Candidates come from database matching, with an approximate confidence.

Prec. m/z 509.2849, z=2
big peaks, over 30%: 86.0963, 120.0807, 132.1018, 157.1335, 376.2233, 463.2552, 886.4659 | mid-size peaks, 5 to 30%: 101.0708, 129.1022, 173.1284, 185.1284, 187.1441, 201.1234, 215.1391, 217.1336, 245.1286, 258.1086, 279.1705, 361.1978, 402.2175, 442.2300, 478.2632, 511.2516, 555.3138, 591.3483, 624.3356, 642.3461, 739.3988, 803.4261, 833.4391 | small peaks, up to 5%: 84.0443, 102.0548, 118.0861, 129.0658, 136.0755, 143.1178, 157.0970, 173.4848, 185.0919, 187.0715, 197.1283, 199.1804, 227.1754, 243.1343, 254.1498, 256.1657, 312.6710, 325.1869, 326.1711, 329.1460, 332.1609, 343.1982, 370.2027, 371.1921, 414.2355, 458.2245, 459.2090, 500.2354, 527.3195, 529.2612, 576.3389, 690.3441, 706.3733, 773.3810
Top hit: ALAGEISPFL
Posterior probability: 99%
Formula: C48H76N10O14; Theoretical neutral mass: 1016.5542 Da; Mass error: +1.0 ppm; Explained intensity: 77%; Bond coverage: 7 of 9; Protein match: Transformation/transcription domain-associated protein (TRRAP, Q9Y4A5); Residues: 2647-2656; Organism: Homo sapiens; Order not fixed by the main ion series: A1-L2, G4-E5
Labelled peaks: 84.0443 = imm. E-H2O; 86.0963 = imm. L/I; 101.0708 = AG-CO internal; 102.0548 = imm. E; 120.0807 = imm. F; 129.0658 = AG internal; 132.1018 = y1; 157.0970 = SP-CO internal; 157.1335 = a2; 173.1284 = IS-CO internal; 185.0919 = SP internal; 185.1284 = b2; 187.0715 = GE internal; 201.1234 = IS internal; 215.1391 = EI-CO internal; 217.1336 = PF-CO internal; 243.1343 = EI internal; 245.1286 = PF internal; 256.1657 = b3; 258.1086 = AGE internal; 279.1705 = y2; 332.1609 = SPF internal; 371.1921 = LAGE internal; 376.2233 = y3; 414.2355 = a5; 442.2300 = b5; 463.2552 = y4; 527.3195 = a6; 555.3138 = b6; 576.3389 = y5; 624.3356 = b7-H2O; 642.3461 = b7; 739.3988 = b8; 833.4391 = y8; 886.4659 = b9

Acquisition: This one is from Homo sapiens. Sample details: run type: fraction series; strain: SK-N-MC expressing HLA-A*02:01; material: cells; health: Ewing sarcoma; treatment: interferon gamma; dose: 100 IU/mL; time: 24 h; extract: HLA class I peptides (bb7.2 immunoprecipitation); fraction: 1. There was no protease digestion in this experiment. Recorded with HCD fragmentation (instrument: Orbitrap Fusion).